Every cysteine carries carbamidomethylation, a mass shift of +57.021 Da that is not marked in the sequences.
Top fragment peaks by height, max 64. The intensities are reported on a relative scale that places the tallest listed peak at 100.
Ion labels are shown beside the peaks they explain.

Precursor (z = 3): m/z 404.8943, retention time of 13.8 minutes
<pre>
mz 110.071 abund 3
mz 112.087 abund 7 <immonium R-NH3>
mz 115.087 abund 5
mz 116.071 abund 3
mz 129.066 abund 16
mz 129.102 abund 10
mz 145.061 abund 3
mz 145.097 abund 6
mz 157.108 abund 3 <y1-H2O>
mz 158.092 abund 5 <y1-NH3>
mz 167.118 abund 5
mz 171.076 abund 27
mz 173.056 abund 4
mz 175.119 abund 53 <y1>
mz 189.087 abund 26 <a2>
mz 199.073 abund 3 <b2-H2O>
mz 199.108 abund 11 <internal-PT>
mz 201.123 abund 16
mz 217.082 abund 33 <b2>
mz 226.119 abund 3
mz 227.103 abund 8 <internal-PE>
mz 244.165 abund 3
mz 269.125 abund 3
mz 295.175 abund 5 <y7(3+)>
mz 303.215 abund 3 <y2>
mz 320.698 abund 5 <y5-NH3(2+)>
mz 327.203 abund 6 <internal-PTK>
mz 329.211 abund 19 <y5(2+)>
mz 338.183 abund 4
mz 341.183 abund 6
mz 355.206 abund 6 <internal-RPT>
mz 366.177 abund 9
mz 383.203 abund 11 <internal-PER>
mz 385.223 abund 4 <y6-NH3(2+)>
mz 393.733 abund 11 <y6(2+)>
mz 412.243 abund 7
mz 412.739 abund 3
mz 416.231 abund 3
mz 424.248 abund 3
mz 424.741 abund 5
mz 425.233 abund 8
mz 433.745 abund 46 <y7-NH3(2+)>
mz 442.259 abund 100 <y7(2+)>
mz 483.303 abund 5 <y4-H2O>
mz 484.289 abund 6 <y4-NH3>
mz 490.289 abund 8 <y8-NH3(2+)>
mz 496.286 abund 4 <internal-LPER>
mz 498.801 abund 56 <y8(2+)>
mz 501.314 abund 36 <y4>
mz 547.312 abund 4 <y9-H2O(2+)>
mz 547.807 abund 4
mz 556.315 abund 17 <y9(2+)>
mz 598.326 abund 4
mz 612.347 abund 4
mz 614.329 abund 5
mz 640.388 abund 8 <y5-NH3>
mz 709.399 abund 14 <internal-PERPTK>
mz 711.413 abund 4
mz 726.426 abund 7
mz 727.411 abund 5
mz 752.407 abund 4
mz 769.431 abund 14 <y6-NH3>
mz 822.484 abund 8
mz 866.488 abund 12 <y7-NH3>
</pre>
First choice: TDLPERPTKR (prob. 99%)
Intensity explained: 73%; Backbone bonds with an ion: 8 of 9; Precursor neutral mass: 1211.661 Da; Stretches of unproven order: P7-T8

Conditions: Experimental condition: run type: standard. Fragmentation was carried out by HCD. Sample: chemically synthesised peptides.